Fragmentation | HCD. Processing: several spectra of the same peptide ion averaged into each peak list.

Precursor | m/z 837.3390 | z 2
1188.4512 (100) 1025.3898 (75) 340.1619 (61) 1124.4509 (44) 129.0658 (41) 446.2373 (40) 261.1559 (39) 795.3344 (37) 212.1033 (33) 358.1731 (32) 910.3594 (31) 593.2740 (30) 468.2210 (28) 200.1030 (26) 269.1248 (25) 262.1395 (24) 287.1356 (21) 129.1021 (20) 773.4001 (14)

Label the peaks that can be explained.
261.1559 = y2, 446.2373 = y4, 593.2740 = y5, 795.3344 = y7, 910.3594 = y8, 1025.3898 = y9, 1188.4512 = y10, 129.0658 = b2, 200.1030 = b3, 358.1731 = b5, 129.1021 = y1-H2O, 1124.4509 = y10-CH4SO, 340.1619 = b5-H2O, 468.2210 = b6-H2O, 269.1248 = int GTQ-H2O, 287.1356 = int GTQ

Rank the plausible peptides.
- GAAGTQYDDSN(+0.98)M(+15.99)GQNK | 0.98

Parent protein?
Outer membrane protein TolC (tolC, P02930), residues 290 to 305.

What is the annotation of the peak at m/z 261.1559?
The signal at m/z 261.1559 is annotated y2: the last 2 residues (NK), charge 1+.

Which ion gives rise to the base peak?
The peak at m/z 1188.4512 is y10: the last 10 residues (YDDSNMGQNK), charge 1+.